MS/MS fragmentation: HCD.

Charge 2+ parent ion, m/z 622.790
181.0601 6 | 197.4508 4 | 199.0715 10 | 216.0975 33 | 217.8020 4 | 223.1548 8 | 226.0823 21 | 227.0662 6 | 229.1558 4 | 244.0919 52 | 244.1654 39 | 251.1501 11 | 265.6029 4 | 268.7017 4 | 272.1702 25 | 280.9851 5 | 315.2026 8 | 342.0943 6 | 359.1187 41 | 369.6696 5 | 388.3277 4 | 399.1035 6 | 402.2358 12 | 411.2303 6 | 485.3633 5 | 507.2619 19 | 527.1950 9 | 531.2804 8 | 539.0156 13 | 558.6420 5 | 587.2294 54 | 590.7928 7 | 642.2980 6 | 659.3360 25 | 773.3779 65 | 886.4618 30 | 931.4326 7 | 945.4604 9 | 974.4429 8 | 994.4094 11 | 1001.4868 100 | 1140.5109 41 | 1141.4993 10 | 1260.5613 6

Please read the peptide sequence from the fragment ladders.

Precursor (2+) at m/z 622.790: neutral mass 1243.565 Da.

We read the y series from the C-terminus, starting from water plus a proton (19.018):
y2 244.1654: +225.1476 = possibly K + P (order not shown)
y3 315.2026: +71.0372 = A
y4 402.2358: +87.0332 = S
y5 531.2804: +129.0446 = E
y6 659.3360: +128.0556 = Q
y7 773.3779: +114.0419 = N
y8 886.4618: +113.0839 = L/I
y9 1001.4868: +115.0250 = D
Last y ion to whole peptide (MH+): 243.09 = possibly D + Q, or E + N, or G + W (order not shown)

b series read N-terminus first; origin at a proton (1.007):
b2 244.0919: +243.0846 = possibly D + Q, or E + N, or G + W (order not shown)
b3 359.1187: +115.0268 = D

Together the steps give [243.0846 Da]DLNQESA[225.1476 Da], with each open stretch written as its mass. I and L are not distinguished.

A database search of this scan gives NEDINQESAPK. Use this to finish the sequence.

243.0846: NE, 243.086 by calculation
225.1476: PK, 225.148 by calculation
Total: 1243.568 Da calculated, 1243.565 Da from the precursor.

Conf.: 99%
Matched peaks:
mz,ion
216.0975,a2
226.0823,b2-H2O
227.0662,b2-NH3
244.0919,b2
244.1654,y2
315.2026,y3
342.0943,b3-NH3
359.1187,b3
402.2358,y4
531.2804,y5
659.3360,y6
773.3779,y7
886.4618,y8
1001.4868,y9